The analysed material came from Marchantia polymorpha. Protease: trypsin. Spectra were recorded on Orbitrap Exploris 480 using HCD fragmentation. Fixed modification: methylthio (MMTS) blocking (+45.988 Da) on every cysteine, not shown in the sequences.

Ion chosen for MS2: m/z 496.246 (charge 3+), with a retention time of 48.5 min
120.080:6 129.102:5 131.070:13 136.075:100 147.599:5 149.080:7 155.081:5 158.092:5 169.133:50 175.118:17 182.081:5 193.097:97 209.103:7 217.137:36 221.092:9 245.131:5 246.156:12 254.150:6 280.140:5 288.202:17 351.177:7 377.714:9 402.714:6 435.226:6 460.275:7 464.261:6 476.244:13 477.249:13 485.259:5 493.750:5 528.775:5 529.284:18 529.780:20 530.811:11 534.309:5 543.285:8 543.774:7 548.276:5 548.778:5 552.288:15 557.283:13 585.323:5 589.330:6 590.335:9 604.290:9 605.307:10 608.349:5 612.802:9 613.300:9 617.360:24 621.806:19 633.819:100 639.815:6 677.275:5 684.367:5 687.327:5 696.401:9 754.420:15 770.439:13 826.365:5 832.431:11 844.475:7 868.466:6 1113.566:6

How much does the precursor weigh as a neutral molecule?
Take the m/z, subtract 1.00728, multiply what remains by 3, and you get 1485.716 Da.

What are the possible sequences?
LMEGSTNHSIELR (prob. 99%)

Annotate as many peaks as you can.
175.118 [y1] | 288.202 [y2] | 617.360 [y5] | 754.420 [y6] | 377.714 [y6²⁺] | 868.466 [y7] | 485.259 [y8²⁺] | 528.775 [y9²⁺] | 1113.566 [y10] | 557.283 [y10²⁺] | 621.806 [y11²⁺] | 687.327 [y12²⁺] | 245.131 [b2] | 158.092 [y1-NH3] | 548.276 [y10-H2O²⁺] | 612.802 [y11-H2O²⁺] | 217.137 [a2] | 548.778 [y10-H2O²⁺ isotope] | 613.300 [y11-H2O²⁺ isotope]

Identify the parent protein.
Protein kinase domain-containing protein (AXG93_406s1640, A0A176VEG7), residues 839 to 851; it is shared, with other genes numbering 1.

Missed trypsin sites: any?
None were missed.

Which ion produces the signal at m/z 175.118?
m/z 175.118 is due to y1, that is, the last residue (R), charge 1+.